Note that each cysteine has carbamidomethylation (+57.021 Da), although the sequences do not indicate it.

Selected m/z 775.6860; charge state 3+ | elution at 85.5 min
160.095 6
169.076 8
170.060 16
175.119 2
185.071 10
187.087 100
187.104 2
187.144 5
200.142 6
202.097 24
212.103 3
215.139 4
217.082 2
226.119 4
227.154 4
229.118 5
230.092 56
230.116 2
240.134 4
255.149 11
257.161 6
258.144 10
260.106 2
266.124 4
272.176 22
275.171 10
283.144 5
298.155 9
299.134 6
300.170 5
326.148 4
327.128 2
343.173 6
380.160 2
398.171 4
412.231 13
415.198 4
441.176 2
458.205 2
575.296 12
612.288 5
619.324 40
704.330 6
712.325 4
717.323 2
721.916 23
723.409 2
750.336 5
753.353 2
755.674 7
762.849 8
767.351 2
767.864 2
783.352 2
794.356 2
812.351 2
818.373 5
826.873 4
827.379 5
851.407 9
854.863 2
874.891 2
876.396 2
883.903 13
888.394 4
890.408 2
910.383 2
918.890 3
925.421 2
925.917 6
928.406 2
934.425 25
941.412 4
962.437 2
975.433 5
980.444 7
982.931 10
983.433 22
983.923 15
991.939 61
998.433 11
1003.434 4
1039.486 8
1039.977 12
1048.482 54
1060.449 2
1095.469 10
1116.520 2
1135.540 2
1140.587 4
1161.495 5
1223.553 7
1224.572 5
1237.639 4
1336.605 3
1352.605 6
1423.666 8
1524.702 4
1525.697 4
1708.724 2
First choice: (+43.01)-WLDTNQTAEKDEFEYHQK (more likely than not, 65%) or something else (less likely, 35%)
Identified fragments: 202.097 -> a1; 217.082 -> int(DT); 229.118 -> int(LD); 230.092 -> b1; 257.161 -> y2-H2O; 258.144 -> y2-NH3; 266.124 -> int(HQ); 275.171 -> y2; 343.173 -> b2; 412.231 -> y3; 458.205 -> b3; 575.296 -> y4; 612.288 -> y9(2+); 704.330 -> y5; 712.325 -> y11(2+); 762.849 -> y12(2+); 783.352 -> b6-H2O; 818.373 -> y13-NH3(2+); 826.873 -> y13(2+); 827.379 -> y13(2+) isotope; 851.407 -> y6; 874.891 -> y14-H2O(2+); 883.903 -> y14(2+); 925.421 -> y15-H2O(2+); 925.917 -> y15-NH3(2+); 934.425 -> y15(2+); 962.437 -> y7-H2O; 980.444 -> y7; 982.931 -> y16-H2O(2+); 983.433 -> y16-NH3(2+); 991.939 -> y16(2+); 1039.486 -> y17-H2O(2+); 1039.977 -> y17-NH3(2+); 1048.482 -> y17(2+); 1095.469 -> y8; 1223.553 -> y9; 1352.605 -> y10; 1423.666 -> y11; 1524.702 -> y12; 1525.697 -> y12 isotope

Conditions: The sample is from Nematostella vectensis. Digestion: trypsin. The peptide ions were fragmented by HCD; the mass spectrometer was Q Exactive.